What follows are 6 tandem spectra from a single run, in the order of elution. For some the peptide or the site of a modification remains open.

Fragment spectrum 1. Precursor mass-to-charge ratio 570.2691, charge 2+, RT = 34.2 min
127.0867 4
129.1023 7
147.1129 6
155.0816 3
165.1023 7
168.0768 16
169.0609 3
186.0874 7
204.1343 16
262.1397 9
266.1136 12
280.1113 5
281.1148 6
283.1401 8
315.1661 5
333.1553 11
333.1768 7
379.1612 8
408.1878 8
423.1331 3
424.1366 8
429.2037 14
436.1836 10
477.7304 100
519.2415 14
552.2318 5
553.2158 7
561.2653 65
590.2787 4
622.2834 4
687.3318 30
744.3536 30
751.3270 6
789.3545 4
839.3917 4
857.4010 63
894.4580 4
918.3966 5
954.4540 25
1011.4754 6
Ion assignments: 147.1129 (y1 +K); 204.1343 (y2 +G); 333.1768 (y3 +E); 519.2415 (y5 +GE); 857.4010 (y9); 429.2037 (y9^2); 954.4540 (y10 +P); 477.7304 (y10^2); 1011.4754 (y11 +G); 186.0874 (b2 +QG); 283.1401 (b3 +P); 129.1023 (y1-18); 315.1661 (y3-18); 839.3917 (y9-18); 168.0768 (b2-18); 169.0609 (b2-17); 266.1136 (b3-17); 789.3545 (b9-18); 918.3966 (b10-18); 561.2653 (precursor-18^2); 127.0867 (int(GP-28)); 155.0816 (int(GP))
Assignment: QGPPGPSGEEGK (confidence 99%)

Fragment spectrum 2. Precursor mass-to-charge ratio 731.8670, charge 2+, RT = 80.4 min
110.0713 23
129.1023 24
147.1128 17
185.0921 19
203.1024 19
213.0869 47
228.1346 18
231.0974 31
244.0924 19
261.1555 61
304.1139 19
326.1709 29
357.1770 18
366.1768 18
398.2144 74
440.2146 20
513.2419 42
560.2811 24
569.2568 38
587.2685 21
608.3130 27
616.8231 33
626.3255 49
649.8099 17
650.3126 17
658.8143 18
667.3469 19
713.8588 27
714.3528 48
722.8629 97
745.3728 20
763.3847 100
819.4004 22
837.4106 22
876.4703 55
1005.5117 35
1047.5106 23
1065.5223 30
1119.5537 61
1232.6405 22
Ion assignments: 147.1128 (y1 +K); 261.1555 (y2 +N); 398.2144 (y3 +H); 513.2419 (y4 +D); 626.3255 (y5 +L); 763.3847 (y6 +H); 876.4703 (y7 +L); 1005.5117 (y8 +E); 1119.5537 (y9 +N); 560.2811 (y9^2); 1232.6405 (y10 +L); 616.8231 (y10^2); 667.3469 (y11^2 +T); 231.0974 (b2 +ET); 587.2685 (b5 +LNE); 837.4106 (b7 +LH); 1065.5223 (b9 +LD); 658.8143 (b11^2 +HN); 129.1023 (y1-18); 608.3130 (y5-18); 745.3728 (y6-18); 213.0869 (b2-18); 326.1709 (b3-18); 440.2146 (b4-18); 569.2568 (b5-18); 819.4004 (b7-18); 1047.5106 (b9-18); 649.8099 (b11-18^2); 203.1024 (a2); 722.8629 (precursor-18^2); 228.1346 (int(LN)); 244.0924 (int(NE)); 357.1770 (int(LNE)); 366.1768 (int(HLD)); 110.0713 (Imm-H); 650.3126 (b11-18^2 13C)
Assignment: ETLNELHLDHNK (confidence 99%)

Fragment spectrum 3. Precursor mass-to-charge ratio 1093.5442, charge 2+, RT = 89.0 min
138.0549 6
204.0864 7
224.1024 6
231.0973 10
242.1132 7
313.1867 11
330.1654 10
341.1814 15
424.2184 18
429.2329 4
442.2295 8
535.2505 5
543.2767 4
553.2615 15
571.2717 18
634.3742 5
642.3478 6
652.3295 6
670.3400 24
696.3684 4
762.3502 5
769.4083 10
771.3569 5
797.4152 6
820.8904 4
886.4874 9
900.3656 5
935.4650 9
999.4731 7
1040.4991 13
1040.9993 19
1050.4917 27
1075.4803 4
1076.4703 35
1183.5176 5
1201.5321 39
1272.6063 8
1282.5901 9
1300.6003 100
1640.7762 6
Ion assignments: 886.4874 (y9); 696.3684 (b7); 797.4152 (b8 +T); 999.4731 (b10 +SD); 1201.5321 (b12 +SD); 1300.6003 (b13 +V); 771.3569 (b16^2 +PSG); 1640.7762 (b17 +V); 820.8904 (b17^2); 1183.5176 (b12-18); 1282.5901 (b13-18); 762.3502 (b16-18^2); 1272.6063 (a13); 224.1024 (int(PSG-18)); 242.1132 (int(PSG)); 330.1654 (int(VTE)); 341.1814 (int(VPSG)); 429.2329 (int(VTEV)); 442.2295 (int(PSGVT)); 571.2717 (int(PSGVTE))
Assignment: VTTVASHTSDSDVPSGVTEVVV (confidence 90%)

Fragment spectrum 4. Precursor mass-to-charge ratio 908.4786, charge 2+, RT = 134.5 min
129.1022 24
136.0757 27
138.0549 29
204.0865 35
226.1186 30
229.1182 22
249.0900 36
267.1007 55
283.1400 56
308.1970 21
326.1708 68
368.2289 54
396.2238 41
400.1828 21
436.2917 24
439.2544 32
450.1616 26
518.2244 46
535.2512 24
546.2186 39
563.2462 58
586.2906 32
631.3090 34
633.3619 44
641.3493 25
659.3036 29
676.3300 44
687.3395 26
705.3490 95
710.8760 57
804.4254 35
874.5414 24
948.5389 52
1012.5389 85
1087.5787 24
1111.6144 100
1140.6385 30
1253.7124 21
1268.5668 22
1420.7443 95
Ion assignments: 1420.7443 (y13); 710.8760 (y13^2); 226.1186 (b2 +PQ); 283.1400 (b3 +G); 396.2238 (b4 +L); 129.1022 (y1-18); 368.2289 (a4)
Assignment: PQGLPPSLTELHLDGNK (confidence 45%)

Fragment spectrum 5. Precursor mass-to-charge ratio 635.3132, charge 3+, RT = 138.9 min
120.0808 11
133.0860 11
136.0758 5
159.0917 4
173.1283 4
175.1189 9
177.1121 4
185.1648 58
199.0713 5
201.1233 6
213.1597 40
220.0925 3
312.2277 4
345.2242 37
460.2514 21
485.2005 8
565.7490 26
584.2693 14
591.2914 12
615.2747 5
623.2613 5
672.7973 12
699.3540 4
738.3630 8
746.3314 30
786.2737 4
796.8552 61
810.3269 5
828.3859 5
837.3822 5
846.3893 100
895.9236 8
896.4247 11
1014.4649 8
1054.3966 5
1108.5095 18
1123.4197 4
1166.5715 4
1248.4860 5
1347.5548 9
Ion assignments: 175.1189 (y1 +R); 345.2242 (y3 +AV); 460.2514 (y4 +D); 591.2914 (y5 +M); 738.3630 (y6 +F); 1108.5095 (y10); 623.2613 (y11^2 +D[Cation:Na]); 672.7973 (y12^2 +V); 746.3314 (y13^2 +F); 796.8552 (y14^2 +T); 846.3893 (y15^2 +V); 895.9236 (y16^2 +V); 213.1597 (b2 +LV); 312.2277 (b3 +V); 1166.5715 (b11); 837.3822 (y15-18^2); 185.1648 (a2); 173.1283 (int(VT-28)); 201.1233 (int(VT)); 485.2005 (int(TFVD[Cation:Na])); 120.0808 (Imm-F); 896.4247 (y16^2 13C)
Assignment: LVVTFVDPSGEFMDAVR plus a sodium ion in place of a proton (+21.982 Da), site not determined (confidence 90%)

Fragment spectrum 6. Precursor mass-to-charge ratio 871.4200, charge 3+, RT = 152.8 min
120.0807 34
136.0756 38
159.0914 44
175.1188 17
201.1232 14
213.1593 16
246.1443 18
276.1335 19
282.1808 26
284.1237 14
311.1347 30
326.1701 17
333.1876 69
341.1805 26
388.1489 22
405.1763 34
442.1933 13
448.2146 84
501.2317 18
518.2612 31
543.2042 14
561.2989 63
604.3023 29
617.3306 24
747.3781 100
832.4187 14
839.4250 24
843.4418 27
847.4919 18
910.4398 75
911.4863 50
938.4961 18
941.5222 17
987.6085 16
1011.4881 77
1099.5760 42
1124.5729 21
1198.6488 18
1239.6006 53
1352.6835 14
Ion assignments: 175.1188 (y1 +R); 333.1876 (y3 +GT); 448.2146 (y4 +D); 561.2989 (y5 +I); 747.3781 (y6 +W); 910.4398 (y7 +Y); 1011.4881 (y8 +T); 1124.5729 (y9 +L); 1239.6006 (y10 +D); 1352.6835 (y11 +L); 276.1335 (b2 +QF); 405.1763 (b3 +E); 518.2612 (b4 +I); 617.3306 (b5 +V); 388.1489 (b3-17); 501.2317 (b4-17); 213.1593 (int(IV)); 284.1237 (int(PAD)); 120.0807 (Imm-F); 136.0756 (Imm-Y); 159.0914 (Imm-W)
Assignment: QFEIVSN[Deamidated]GPADTLDLTYWIDGTR (confidence 90%)

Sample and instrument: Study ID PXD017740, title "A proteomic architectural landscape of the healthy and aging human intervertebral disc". The sample originates from Homo sapiens. Recorded for this sample: material: intervertebral disc; extract: 4M guanidine hydrochloride extract, tryptic peptides; fraction: high pH reversed-phase fraction 2. The proteins had been digested by trypsin. Recorded with HCD fragmentation (instrument: Orbitrap Fusion Lumos).